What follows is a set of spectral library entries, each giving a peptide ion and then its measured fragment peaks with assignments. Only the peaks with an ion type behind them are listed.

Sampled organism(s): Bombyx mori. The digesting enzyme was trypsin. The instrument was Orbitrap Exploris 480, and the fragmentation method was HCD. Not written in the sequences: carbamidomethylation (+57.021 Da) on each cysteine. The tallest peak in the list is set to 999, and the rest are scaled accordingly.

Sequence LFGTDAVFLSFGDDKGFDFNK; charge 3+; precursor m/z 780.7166
171.115	33	internal AV
187.072	60	internal DA
205.098	54	internal FG
207.115	31	internal SF-CO
217.084	31	internal TD
233.166	999	a2
235.110	30	internal SF
244.131	47	y2-NH3
247.146	58	internal VF
256.095	77	internal GTD-H2O
261.160	375	b2
274.105	109	internal GTD
286.142	126	internal DAV
288.119	76	internal TDA
318.185	133	b3
345.143	242	internal GTDA
348.194	31	internal FLS
408.228	100	y3
421.177	57	internal FGTD
433.211	51	internal DAVF
523.257	59	y4
670.330	30	y5
686.351	39	b7-H2O
704.367	34	b7
727.345	161	y6
745.360	36	y13^2
818.898	57	y14^2
855.441	107	y7
970.463	88	y8
1085.488	38	y9
1125.497	32	y10-NH3
1142.521	169	y10
1289.588	141	y11
1359.612	44	y12-NH3
1376.623	326	y12
1472.688	29	y13-NH3
1489.704	126	y13
1619.767	31	y14-NH3
1636.783	156	y14
ID confidence: 0.99

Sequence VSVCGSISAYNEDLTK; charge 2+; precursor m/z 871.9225
159.114	238	a2
169.098	154	b2-H2O
187.109	553	b2
230.151	179	y2-H2O
248.162	525	y2
258.146	98	internal GSI
268.167	396	b3-H2O
287.082	230	internal CGS-H2O
305.093	271	internal CGS
361.247	128	y3
404.162	101	internal SVCG
476.277	165	y4
605.317	112	y5
719.365	262	y6
882.425	336	y7
953.463	322	y8
1040.498	999	y9
1153.579	301	y10
1240.612	204	y11
1297.637	564	y12
1457.672	319	y13
ID confidence: 0.99